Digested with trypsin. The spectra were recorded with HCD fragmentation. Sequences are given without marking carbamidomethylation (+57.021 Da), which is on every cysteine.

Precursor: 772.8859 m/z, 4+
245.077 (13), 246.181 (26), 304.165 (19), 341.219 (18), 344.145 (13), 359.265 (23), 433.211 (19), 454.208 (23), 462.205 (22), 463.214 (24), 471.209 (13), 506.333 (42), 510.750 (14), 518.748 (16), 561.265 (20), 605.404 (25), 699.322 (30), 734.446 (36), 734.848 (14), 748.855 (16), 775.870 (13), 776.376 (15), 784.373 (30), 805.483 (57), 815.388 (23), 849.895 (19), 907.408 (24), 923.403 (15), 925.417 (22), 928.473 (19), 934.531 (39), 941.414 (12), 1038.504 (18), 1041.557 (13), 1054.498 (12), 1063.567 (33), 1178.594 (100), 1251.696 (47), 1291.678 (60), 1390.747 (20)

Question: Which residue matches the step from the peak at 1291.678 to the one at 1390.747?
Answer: The step is 99.069; valine (V) has residue mass 99.068 and matches it.

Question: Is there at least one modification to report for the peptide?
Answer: Yes (oxidation on M2).

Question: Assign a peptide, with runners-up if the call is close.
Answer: VM[+15.9949]AHSSPQSILDDVAMVLDEEAEVFIVK, probability 98%

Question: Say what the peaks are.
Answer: int(DE) = 245.077; y2 = 246.181; int(LDD) = 344.145; y3 = 359.265; b9-18(2+) = 462.205; b9(2+) = 471.209; y4 = 506.333; b10-18(2+) = 518.748; y5 = 605.404; b13(2+) = 699.322; y6 = 734.446; b14(2+) = 748.855; b15(2+) = 784.373; y7 = 805.483; b16(2+) = 849.895; b9-18 = 923.403; y8 = 934.531; b9 = 941.414; b10 = 1054.498; y9 = 1063.567; y10 = 1178.594; y11 = 1291.678; y12 = 1390.747